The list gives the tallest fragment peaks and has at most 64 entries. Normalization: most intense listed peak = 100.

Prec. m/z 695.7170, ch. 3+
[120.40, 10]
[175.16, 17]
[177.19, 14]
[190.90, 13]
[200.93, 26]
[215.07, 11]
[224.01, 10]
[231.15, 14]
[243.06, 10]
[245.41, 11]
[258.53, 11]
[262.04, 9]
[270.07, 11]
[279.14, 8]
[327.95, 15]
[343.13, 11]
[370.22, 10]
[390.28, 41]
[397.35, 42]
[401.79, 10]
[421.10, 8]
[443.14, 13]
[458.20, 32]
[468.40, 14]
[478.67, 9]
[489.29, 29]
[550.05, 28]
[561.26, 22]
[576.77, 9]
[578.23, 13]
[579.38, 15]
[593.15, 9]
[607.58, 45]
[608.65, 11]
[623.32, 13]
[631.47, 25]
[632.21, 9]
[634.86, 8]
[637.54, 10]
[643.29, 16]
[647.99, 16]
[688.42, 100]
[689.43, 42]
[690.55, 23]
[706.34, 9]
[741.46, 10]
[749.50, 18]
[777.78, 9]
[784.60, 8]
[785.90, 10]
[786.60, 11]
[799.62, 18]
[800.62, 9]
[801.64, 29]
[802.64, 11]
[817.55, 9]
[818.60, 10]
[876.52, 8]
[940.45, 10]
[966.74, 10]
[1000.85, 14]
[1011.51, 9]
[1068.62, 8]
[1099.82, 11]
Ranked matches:
1. [+57.0215]-FKELIEPLADALGAAVGASR (medium, 65%)
Peak annotations: y1 = 175.16, a1 = 177.19, y5++ = 245.41, b4-H2O++ = 279.14, y4 = 390.28, b7++ = 458.20, y5 = 489.29, b9++ = 550.05, b10++ = 607.58, y7 = 631.47, y14++ = 634.86, y8 or b5 = 688.42, y9 = 801.64, y9 isotope = 802.64, b6 = 817.55

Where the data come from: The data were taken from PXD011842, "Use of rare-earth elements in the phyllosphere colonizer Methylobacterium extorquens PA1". In terms of species, the sample is from Methylorubrum extorquens PA1. The study examines how rare-earth elements such as La3+ regulate methanol dehydrogenases and other proteins in the phyllosphere bacterium Methylobacterium extorquens PA1. Proteomes of bacteria recovered from Arabidopsis thaliana leaves (in planta) were compared with those of bacteria grown on plates, and La3+-regulated proteins were identified in defined media. Conditions of this sample: strain: PA1; material: bacterial cells. Enzyme: trypsin. The mass spectrometer used was Orbitrap Fusion, with HCD as the fragmentation method. Fragment masses are of low resolution, good to about 0.5 m/z.